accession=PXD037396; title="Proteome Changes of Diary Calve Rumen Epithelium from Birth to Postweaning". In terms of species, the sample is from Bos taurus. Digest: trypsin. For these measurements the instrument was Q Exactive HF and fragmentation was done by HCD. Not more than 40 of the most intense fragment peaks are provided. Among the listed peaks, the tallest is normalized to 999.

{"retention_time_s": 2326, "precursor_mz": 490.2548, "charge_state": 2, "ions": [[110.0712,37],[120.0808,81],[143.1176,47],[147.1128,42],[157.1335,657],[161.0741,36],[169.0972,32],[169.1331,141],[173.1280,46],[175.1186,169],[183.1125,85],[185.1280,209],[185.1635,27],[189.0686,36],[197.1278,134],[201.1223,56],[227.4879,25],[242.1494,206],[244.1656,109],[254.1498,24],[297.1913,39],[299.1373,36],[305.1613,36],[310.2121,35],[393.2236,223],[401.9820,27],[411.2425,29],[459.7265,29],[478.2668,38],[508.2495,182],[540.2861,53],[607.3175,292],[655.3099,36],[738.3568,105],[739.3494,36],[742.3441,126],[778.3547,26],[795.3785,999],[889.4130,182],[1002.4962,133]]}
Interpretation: ALGMVDAFR
Confidence: very high
Formula: C43H70N12O12S | Mass error: -0.7 ppm | Bonds covered: 6 of 8 | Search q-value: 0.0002 | Order not fixed by the main ion series: A1-L2, A7-F8
Assigned peaks: imm F = 120.0808, a2 = 157.1335, internal-GM-CO = 161.0741, y1 = 175.1186, b2 = 185.1280, internal-GM = 189.0686, b3 = 242.1494, y2-NH3 = 305.1613, y3 = 393.2236, y4 = 508.2495, y5 = 607.3175, y6 = 738.3568, y7-NH3 = 778.3547, y7 = 795.3785
Likely interfering peptide: LSAPVIFSDEVHR (3+), giving b2 = 201.1223, y3 = 411.2425, y4 = 540.2861, y5 = 655.3099, y6 = 742.3441, y7 = 889.4130, y8 = 1002.4962